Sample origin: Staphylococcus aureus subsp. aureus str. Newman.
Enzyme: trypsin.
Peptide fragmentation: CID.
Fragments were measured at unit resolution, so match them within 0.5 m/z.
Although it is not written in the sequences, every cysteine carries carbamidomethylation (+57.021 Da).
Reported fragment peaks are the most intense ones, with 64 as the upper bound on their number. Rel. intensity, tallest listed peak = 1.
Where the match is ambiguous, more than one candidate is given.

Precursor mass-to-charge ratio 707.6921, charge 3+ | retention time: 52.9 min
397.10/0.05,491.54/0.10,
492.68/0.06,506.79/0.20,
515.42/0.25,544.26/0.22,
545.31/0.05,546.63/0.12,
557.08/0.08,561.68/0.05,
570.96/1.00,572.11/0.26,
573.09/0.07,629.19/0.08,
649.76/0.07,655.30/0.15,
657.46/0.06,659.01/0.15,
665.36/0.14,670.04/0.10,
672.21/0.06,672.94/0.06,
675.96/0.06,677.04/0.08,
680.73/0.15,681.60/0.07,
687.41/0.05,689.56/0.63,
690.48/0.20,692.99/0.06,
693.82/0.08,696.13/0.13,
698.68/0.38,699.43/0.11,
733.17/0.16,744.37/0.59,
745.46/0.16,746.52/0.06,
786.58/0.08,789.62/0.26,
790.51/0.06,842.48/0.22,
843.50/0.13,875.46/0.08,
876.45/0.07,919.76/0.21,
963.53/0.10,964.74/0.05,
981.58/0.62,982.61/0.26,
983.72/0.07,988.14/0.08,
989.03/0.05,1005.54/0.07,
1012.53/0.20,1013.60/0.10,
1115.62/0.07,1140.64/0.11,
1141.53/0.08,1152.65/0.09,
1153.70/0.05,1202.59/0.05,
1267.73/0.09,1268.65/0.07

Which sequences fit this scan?
1. TRLEEDMHQPNIIPYHK (0.99)

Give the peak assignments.
491.54  y8^2
506.79  b8^2
544.26  y4
545.31  y4 13C
570.96  b9^2
629.19  b5
657.46  y5
689.56  y11^2
733.17  b12^2
744.37  b6
745.46  b6 13C
789.62  b13^2
875.46  b7
919.76  b15^2
981.58  y8
982.61  y8 13C
988.14  b16^2
1012.53  b8
1013.60  b8 13C
1140.64  b9
1141.53  b9 13C

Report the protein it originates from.
GCN5-related N-acetyltransferase (NWMN_2157, A0A0H3K9Y0), residues 141 to 157.

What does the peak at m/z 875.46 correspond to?
The peak at m/z 875.46 comes from b7, that is, the first 7 residues (TRLEEDM), charge 1+.